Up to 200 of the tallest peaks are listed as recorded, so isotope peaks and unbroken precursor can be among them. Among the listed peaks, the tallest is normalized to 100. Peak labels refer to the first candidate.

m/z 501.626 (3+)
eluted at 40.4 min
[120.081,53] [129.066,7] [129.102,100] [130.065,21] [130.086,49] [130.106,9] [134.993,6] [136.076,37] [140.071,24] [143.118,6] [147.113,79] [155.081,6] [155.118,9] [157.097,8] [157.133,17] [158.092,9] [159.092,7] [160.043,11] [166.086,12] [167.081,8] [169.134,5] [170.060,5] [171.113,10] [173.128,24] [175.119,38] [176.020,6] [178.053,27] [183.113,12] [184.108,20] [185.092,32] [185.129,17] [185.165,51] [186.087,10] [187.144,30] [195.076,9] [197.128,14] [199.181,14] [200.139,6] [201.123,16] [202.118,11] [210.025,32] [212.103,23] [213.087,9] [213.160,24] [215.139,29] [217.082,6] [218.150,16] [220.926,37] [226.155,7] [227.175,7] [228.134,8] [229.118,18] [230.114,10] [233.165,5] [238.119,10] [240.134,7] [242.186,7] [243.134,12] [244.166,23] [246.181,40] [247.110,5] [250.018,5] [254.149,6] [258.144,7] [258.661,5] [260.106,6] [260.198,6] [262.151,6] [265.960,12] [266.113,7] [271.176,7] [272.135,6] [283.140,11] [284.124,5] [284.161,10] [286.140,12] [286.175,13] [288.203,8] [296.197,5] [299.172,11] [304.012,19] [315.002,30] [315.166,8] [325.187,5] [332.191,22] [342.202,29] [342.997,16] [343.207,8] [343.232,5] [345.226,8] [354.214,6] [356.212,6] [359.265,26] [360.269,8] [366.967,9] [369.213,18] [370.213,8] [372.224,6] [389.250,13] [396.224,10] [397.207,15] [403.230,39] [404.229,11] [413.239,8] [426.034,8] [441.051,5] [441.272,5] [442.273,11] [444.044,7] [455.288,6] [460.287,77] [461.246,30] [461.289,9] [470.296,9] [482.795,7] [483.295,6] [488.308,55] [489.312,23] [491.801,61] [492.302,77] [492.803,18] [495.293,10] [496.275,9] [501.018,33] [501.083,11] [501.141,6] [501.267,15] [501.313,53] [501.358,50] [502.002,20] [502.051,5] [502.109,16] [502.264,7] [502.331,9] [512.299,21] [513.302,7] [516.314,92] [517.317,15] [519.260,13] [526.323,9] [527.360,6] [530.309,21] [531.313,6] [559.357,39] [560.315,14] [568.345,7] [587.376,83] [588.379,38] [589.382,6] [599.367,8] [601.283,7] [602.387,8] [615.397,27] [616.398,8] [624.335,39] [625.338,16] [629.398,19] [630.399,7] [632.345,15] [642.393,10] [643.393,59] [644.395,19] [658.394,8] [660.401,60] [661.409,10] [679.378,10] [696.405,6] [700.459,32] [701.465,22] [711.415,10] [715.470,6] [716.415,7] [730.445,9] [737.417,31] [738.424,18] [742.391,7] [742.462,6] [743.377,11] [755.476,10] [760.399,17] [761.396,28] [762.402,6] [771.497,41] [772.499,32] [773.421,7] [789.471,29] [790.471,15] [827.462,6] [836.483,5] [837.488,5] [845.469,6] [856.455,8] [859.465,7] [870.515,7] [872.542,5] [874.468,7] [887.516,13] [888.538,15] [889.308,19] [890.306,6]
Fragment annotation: y1-H2O (129.10), y1-NH3 (130.09), y1-H2O+i (130.11), y1 (147.11), y2-H2O (200.14), y2-NH3 (201.12), y4^2 (202.12), y2 (218.15), b2 (242.19), y5^2 (258.66), y3-NH3 (315.17), y3 (332.19), b3 (343.23), y4 (403.23), y4+i (404.23), y5 (516.31), y5+i (517.32), b5 (527.36), y6 (629.40), a6 (630.40), b6 (658.39), y7 (730.45), b7 (773.42), y8-H2O (827.46), y8 (845.47), b8-H2O (856.46), b8 (874.47)
Plausible peptides:
1) LKTLAMDTILANAK [90%]
Bonds covered: 11 of 13; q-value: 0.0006; From protein: Glucosamine-6-phosphate deaminase 2 (GNPDA2, Q8TDQ7); Measured neutral mass: 1501.856 Da

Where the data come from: In terms of species, the sample is from Homo sapiens. The sample: material: oocyte (single cell); time: metaphase II; treatment: in vivo maturation. Cleavage enzyme: trypsin. Instrument: Q Exactive HF; fragmentation: HCD.